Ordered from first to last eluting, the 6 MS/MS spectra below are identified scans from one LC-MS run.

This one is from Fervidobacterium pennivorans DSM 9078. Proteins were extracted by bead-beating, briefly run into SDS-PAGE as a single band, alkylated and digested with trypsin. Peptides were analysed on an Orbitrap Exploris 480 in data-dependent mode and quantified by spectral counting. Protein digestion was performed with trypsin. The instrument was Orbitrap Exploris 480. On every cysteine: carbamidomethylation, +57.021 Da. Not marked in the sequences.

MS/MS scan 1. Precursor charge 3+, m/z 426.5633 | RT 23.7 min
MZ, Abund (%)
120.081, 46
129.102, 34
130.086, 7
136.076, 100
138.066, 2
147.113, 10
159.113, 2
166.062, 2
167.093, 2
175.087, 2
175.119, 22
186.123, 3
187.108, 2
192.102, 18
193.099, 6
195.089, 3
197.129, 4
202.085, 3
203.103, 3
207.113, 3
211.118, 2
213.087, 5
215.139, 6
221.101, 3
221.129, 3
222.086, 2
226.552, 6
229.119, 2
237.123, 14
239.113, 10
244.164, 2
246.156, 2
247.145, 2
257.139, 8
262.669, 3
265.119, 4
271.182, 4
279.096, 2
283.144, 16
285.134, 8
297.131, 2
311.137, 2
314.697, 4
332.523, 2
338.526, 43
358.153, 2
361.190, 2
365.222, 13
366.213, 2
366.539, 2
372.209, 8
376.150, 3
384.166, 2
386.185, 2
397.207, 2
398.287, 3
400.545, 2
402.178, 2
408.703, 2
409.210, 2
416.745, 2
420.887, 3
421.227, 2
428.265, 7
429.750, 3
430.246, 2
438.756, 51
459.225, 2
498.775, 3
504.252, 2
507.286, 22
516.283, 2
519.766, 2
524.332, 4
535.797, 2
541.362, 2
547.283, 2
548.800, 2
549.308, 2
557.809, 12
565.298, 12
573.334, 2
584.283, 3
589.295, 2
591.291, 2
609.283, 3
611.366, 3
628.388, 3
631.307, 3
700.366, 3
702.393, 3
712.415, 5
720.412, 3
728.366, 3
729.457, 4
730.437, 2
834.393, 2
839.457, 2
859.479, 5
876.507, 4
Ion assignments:
175.119 → y1 +R
541.362 → y4 +PIR
271.182 → y4^2+
628.388 → y5 +S
314.697 → y5^2+
365.222 → y6^2+ +T
876.507 → y7 +F
438.756 → y7^2+
507.286 → y8^2+ +H
338.526 → y8^3+
557.809 → y9^2+ +T
372.209 → y9^3+
265.119 → b2 +YT
402.178 → b3 +H
524.332 → y4-NH3
262.669 → y4-NH3^2+
611.366 → y5-NH3
712.415 → y6-NH3
859.479 → y7-NH3
429.750 → y7-H2O^2+
430.246 → y7-NH3^2+
498.775 → y8-NH3^2+
548.800 → y9-H2O^2+
384.166 → b3-H2O
237.123 → a2
420.887 → parent-NH3^3+
211.118 → internal-TH-CO
239.113 → internal-TH
257.139 → internal-HF-CO
285.134 → internal-HF
386.185 → internal-THF
120.081 → immonium F
136.076 → immonium Y
Top hit: YTHFTSPIRR (prob. 99%)
Modifications: none | Monoisotopic mass: 1276.6677 Da | Backbone bonds with an ion: 7 of 9

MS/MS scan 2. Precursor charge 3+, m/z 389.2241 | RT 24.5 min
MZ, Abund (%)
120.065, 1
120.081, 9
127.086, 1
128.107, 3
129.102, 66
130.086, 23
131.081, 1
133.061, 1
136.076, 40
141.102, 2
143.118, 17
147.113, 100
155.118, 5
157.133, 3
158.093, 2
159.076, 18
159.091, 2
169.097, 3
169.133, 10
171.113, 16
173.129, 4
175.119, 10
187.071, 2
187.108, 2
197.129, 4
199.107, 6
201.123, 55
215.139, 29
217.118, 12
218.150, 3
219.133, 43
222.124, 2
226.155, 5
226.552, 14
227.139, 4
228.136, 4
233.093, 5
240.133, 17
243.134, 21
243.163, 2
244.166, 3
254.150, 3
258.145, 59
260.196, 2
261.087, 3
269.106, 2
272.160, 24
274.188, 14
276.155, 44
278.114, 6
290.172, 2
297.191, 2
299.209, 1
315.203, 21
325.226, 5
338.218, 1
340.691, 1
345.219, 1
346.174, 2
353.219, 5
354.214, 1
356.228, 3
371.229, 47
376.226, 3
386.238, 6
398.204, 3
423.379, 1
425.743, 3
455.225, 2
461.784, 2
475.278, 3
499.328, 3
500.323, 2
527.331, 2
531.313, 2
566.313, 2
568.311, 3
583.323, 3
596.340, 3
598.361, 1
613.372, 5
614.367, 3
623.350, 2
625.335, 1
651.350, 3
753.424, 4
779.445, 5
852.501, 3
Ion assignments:
120.065 → y1 +T
217.118 → y2 +P
598.361 → y6
171.113 → b2 +GL
299.209 → b3 +K
356.228 → b4 +G
568.311 → b6 +PD
625.335 → b7 +G
753.424 → b8 +K
425.743 → b9^2+ +P
475.278 → b10^2+ +V
199.107 → y2-H2O
141.102 → b3-H2O^2+
338.218 → b4-H2O
143.118 → a2
Top hit: GLKGPDGKPVPT (prob. 90%)
Modifications: none | Monoisotopic mass: 1164.6503 Da | Backbone bonds with an ion: 9 of 11

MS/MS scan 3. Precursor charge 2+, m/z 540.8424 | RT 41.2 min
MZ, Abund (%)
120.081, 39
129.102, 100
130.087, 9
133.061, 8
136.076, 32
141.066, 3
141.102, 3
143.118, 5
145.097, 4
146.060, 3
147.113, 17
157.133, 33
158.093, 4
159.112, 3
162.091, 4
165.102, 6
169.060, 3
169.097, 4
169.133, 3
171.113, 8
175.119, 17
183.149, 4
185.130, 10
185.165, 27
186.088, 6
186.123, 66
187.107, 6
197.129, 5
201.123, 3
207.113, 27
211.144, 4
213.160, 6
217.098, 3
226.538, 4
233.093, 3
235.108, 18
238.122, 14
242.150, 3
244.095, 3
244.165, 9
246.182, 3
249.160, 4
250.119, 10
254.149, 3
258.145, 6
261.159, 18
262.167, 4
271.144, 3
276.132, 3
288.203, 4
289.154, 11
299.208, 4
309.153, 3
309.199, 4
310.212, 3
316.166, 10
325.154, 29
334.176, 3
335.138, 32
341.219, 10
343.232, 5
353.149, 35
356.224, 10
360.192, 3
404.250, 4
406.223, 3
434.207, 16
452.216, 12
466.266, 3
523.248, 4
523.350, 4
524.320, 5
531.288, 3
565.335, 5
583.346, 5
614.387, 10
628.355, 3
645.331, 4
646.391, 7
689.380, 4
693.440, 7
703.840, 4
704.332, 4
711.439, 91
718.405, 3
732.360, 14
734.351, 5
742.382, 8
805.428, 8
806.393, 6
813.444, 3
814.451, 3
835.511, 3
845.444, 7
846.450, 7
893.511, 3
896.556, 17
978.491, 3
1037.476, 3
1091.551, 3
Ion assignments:
147.113 → y1 +K
246.182 → y2 +V
404.250 → y4 +GT
614.387 → y6 +PI
711.439 → y7 +P
356.224 → y7^2+
896.556 → y9 +GK
185.130 → b2 +AL
242.150 → b3 +G
835.511 → b9
129.102 → y1-H2O
130.087 → y1-NH3
157.133 → a2
258.145 → internal-GTV
299.208 → internal-LGK
466.266 → internal-PPIGT
565.335 → internal-PPIGTV
Top hit: ALGKPPIGTVK (prob. 99%)
Modifications: none | Monoisotopic mass: 1079.6703 Da | Backbone bonds with an ion: 7 of 10

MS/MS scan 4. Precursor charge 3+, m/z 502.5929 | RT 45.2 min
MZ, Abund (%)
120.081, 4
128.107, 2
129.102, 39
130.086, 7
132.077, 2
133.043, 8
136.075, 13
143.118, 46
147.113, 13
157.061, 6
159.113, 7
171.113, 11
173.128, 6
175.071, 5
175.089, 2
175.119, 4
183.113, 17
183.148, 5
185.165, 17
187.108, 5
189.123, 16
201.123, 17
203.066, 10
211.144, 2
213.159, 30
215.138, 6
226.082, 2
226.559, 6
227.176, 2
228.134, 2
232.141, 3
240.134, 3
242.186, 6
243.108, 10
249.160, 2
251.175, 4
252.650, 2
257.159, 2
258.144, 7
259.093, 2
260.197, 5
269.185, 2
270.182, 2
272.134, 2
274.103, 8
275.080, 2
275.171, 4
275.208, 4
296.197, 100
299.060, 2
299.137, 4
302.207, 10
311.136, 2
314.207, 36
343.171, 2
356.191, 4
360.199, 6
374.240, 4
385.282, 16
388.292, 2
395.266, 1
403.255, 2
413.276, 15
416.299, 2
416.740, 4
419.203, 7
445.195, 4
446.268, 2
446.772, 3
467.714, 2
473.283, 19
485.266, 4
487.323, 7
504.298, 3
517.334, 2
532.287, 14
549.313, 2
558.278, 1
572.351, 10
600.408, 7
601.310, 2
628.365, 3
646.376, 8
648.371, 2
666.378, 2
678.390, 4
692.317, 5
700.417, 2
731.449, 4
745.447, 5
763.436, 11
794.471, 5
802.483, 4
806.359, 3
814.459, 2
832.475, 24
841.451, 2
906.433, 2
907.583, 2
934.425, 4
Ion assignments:
175.119 → y1 +R
232.141 → y2 +G
360.199 → y3 +Q
473.283 → y4 +L
572.351 → y5 +V
700.417 → y6 +Q
814.459 → y7 +N
272.134 → b2 +RD
419.203 → b3 +F
532.287 → b4 +I
692.317 → b5 +C
806.359 → b6 +N
934.425 → b7 +Q
467.714 → b7^2+
343.171 → y3-NH3
120.081 → immonium F
133.043 → immonium C(cam)
Top hit: RDFICNQVLQGR (prob. 90%)
Modifications: only the fixed ones | Monoisotopic mass: 1504.7569 Da | Backbone bonds with an ion: 10 of 11

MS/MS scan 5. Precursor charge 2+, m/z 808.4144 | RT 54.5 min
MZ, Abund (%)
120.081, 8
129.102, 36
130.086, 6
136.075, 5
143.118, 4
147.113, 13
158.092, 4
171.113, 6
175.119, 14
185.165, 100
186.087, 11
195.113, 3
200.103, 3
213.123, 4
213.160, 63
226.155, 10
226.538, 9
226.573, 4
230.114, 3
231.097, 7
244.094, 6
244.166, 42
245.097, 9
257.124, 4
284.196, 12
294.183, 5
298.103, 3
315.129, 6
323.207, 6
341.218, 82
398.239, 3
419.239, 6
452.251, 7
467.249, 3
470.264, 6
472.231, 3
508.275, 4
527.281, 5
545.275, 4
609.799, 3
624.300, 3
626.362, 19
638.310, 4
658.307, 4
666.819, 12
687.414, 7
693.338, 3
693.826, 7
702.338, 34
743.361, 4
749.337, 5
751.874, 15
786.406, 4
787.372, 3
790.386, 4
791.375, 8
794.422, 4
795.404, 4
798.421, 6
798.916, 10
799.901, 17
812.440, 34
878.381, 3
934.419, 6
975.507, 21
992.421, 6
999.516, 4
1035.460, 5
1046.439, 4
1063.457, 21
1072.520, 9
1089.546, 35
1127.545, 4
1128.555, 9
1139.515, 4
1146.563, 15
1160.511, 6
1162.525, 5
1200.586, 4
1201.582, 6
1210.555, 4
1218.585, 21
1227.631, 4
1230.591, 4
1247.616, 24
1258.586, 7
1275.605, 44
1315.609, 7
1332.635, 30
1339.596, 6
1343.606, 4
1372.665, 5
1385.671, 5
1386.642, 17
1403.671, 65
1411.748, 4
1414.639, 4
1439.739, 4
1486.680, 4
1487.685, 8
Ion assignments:
147.113 → y1 +K
244.166 → y2 +P
341.218 → y3 +P
470.264 → y4 +E
626.362 → y5 +R
812.440 → y6 +W
975.507 → y7 +Y
1089.546 → y8 +N
545.275 → y8^2+
1218.585 → y9 +E
609.799 → y9^2+
1332.635 → y10 +N
666.819 → y10^2+
1403.671 → y11 +A
702.338 → y11^2+
751.874 → y12^2+ +V
213.160 → b2 +LV
284.196 → b3 +A
398.239 → b4 +N
527.281 → b5 +E
1146.563 → b9
1275.605 → b10 +E
638.310 → b10^2+
1372.665 → b11 +P
129.102 → y1-H2O
130.086 → y1-NH3
226.155 → y2-H2O
323.207 → y3-H2O
452.251 → y4-H2O
794.422 → y6-H2O
1072.520 → y8-NH3
1200.586 → y9-H2O
1315.609 → y10-NH3
658.307 → y10-NH3^2+
1385.671 → y11-H2O
1386.642 → y11-NH3
693.338 → y11-H2O^2+
693.826 → y11-NH3^2+
743.361 → y12-NH3^2+
624.300 → b6-NH3
1128.555 → b9-H2O
1258.586 → b10-NH3
185.165 → a2
1247.616 → a10
799.901 → parent-NH3^2+
143.118 → internal-VA-CO
158.092 → internal-AN-CO
171.113 → internal-VA
186.087 → internal-AN
195.113 → internal-PP
244.094 → internal-NE
315.129 → internal-ANE
472.231 → internal-WRE
136.075 → immonium Y
1201.582 → y9-H2O iso1
Top hit: LVANENYWREPPK (prob. 99%)
Modifications: none | Monoisotopic mass: 1614.8154 Da | Backbone bonds with an ion: 12 of 12

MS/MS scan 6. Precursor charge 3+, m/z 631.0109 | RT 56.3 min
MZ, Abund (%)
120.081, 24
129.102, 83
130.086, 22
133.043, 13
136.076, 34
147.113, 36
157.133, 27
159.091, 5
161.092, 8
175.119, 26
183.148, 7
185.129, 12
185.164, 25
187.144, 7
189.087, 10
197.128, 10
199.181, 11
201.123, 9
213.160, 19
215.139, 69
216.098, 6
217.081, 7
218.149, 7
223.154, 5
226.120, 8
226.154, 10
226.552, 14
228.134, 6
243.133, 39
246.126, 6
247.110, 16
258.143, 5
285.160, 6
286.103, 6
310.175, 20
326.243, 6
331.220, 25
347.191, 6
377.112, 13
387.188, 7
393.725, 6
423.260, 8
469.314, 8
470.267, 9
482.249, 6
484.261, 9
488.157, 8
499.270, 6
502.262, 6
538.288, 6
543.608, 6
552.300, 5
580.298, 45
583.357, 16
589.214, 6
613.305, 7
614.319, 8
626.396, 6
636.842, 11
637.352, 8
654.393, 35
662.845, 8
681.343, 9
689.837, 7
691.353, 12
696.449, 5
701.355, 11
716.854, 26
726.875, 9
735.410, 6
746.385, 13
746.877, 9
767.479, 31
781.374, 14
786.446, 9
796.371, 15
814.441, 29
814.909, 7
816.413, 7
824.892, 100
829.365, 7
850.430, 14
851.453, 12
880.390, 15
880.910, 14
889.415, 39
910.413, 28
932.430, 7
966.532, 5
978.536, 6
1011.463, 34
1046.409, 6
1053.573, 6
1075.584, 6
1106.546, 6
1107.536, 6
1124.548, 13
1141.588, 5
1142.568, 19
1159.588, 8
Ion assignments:
147.113 → y1 +K
218.149 → y2 +A
735.410 → y6
850.430 → y7 +D
978.536 → y8 +K
1075.584 → y9 +P
538.288 → y9^2+
189.087 → b2 +TS
701.355 → b6
814.441 → b7 +L
129.102 → y1-H2O
130.086 → y1-NH3
201.123 → y2-NH3
286.103 → b3-NH3
161.092 → a2
786.446 → a7
120.081 → immonium F
Top hit: TSNIRELPKDLQEFAK with an M+2 precursor (prob. 90%)
Modifications: none | Monoisotopic mass: 1888.0054 Da | Backbone bonds with an ion: 8 of 15